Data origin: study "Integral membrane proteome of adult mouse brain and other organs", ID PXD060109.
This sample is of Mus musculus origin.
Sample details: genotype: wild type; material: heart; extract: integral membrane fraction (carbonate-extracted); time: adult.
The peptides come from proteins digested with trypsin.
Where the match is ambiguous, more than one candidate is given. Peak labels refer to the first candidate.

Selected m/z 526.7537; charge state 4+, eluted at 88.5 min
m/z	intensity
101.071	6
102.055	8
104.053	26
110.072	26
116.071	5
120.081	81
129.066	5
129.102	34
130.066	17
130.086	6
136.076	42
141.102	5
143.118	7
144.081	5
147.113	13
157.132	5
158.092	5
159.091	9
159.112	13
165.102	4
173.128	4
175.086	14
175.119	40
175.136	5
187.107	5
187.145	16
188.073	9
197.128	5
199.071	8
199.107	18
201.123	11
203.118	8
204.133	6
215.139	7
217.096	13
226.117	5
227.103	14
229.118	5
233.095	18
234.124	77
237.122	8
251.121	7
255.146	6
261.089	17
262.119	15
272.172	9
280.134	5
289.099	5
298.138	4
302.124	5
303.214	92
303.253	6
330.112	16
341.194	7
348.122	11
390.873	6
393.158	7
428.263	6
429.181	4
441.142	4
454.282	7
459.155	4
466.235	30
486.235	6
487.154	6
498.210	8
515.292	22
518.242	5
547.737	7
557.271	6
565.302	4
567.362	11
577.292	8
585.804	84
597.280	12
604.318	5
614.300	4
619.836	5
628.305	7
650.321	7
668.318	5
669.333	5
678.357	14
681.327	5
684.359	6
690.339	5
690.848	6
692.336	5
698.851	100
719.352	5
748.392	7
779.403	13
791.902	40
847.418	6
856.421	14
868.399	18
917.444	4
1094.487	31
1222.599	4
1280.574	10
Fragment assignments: 102.06: imm(E); 104.05: imm(M); 120.08: imm(F); 158.09: y(1)-NH3; 159.09: imm(W); 159.11: SV-CO internal; 175.12: y(1); 187.11: SV internal; 197.13: VP internal; 199.11: PE-CO internal; 227.10: PE internal; 233.10: ME-CO internal; 234.12: a(2); 261.09: ME internal; 262.12: b(2); 303.21: y(2); 330.11: MES-H2O internal; 341.19: RPS internal; 348.12: MES internal; 390.87: y(9)^3; 393.16: b(3); 466.24: y(11)^3; 577.29: y(9)-NH3^2; 585.80: y(9)^2; 604.32: y(4); 650.32: y(10)^2; 690.34: y(11)-NH3^2; 698.85: y(11)^2; 748.39: y(12)^2; 791.90: y(13)^2; 847.42: y(14)-H2O^2; 856.42: y(14)^2; 917.44: y(7)
Candidates, best first: {"NFMESVPEPRPSEWDKR": 0.99}
PTMs: none
Elemental formula: C92H138N26O29S
Protein's organism: Mus musculus
Residues the ladder does not order: N1-F2, P9-R10, P11-E13, W14-D15